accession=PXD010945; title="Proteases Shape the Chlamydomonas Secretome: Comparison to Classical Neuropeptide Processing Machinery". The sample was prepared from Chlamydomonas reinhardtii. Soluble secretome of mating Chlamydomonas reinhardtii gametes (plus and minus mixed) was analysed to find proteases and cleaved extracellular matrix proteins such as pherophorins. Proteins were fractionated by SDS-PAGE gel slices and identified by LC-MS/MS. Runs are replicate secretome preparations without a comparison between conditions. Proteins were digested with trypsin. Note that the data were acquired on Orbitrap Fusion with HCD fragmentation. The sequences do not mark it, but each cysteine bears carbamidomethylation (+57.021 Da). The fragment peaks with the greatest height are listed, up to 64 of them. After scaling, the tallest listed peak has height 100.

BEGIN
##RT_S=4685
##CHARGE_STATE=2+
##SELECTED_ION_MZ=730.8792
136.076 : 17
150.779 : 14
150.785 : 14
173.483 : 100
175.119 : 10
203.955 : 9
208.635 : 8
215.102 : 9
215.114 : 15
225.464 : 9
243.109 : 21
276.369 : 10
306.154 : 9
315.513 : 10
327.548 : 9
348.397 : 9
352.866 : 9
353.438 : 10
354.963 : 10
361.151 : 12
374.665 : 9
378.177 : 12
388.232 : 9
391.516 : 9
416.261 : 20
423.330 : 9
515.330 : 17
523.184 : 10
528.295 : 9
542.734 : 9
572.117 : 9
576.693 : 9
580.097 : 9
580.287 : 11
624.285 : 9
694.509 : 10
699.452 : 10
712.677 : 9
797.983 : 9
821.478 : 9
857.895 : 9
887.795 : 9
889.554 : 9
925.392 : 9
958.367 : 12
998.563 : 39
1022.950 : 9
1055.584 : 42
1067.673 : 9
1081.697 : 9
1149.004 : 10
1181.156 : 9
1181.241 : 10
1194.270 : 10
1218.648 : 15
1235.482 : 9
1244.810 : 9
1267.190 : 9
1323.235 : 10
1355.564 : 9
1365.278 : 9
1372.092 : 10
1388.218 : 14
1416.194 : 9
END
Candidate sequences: {"GGGAYGPDSLAVGIAR": 0.90}
Mods: none
Chemical formula: C63H101N19O21
Monoisotopic mass: 1459.7419 Da
Mass error: +1.3 ppm
Bonds covered: 7 of 15
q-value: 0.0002
Protein match: diphthine methyl ester synthase (CHLRE_05g233300v5, A0A2K3DRT9)
Neutral mass: 1459.744 Da
Peak identities: y1 +R at 175.12, y4 +GIA at 416.26, y5 +V at 515.33, y7 +LA at 699.45, y10 +PDS at 998.56, y11 +G at 1055.58, y11++ at 528.30, y12 +Y at 1218.65, b4 at 243.11, a4 at 215.11, Y immonium at 136.08